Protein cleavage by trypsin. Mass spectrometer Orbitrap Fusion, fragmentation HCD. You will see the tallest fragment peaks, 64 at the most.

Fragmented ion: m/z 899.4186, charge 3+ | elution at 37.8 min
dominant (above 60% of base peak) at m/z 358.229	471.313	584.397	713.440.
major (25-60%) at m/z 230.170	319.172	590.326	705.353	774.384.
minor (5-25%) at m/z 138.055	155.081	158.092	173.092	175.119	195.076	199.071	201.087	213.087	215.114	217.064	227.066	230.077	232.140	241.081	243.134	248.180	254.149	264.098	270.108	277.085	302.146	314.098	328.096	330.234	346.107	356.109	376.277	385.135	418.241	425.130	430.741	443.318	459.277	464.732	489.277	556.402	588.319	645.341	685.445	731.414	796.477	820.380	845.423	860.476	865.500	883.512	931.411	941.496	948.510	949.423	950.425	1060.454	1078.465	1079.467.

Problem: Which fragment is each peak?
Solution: 175.119 = y1 +R; 232.140 = y2 +G; 319.172 = y3 +S; 418.241 = y4 +V; 489.277 = y5 +A; 590.326 = y6 +T; 705.353 = y7 +D; 820.380 = y8 +D; 949.423 = y9 +E; 1078.465 = y10 +E; 358.229 = b1 +(tmt)-Q; 471.313 = b2 +I; 584.397 = b3 +L; 713.440 = b4 +E; 860.476 = b5 +M(ox); 158.092 = y1-17; 215.114 = y2-17; 302.146 = y3-17; 931.411 = y9-18; 1060.454 = y10-18; 796.477 = b5-64; 883.512 = b6-64; 330.234 = a1; 443.318 = a2; 556.402 = a3; 685.445 = a4; 155.081 = int. TA-18; 173.092 = int. TA; 201.087 = int. AE; 230.077 = int. DN; 243.134 = int. LE; 277.085 = int. EM(ox); 230.170 = whole tag; 950.425 = y9 isotope; 1079.467 = y10 isotope

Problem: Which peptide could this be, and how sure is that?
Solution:
#1 (tmt)-QILEM(ox)SAEEDNLEEDDTAVSGR 99%

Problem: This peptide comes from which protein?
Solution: Protein bassoon (Bsn, O88778), residues 842 to 863.

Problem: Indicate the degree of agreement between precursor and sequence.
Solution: The calculated m/z comes out at 899.4184, for an error of +0.2 ppm.

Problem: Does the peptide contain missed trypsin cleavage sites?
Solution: No.

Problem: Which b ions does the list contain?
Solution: b1, b2, b3, b4 and b5.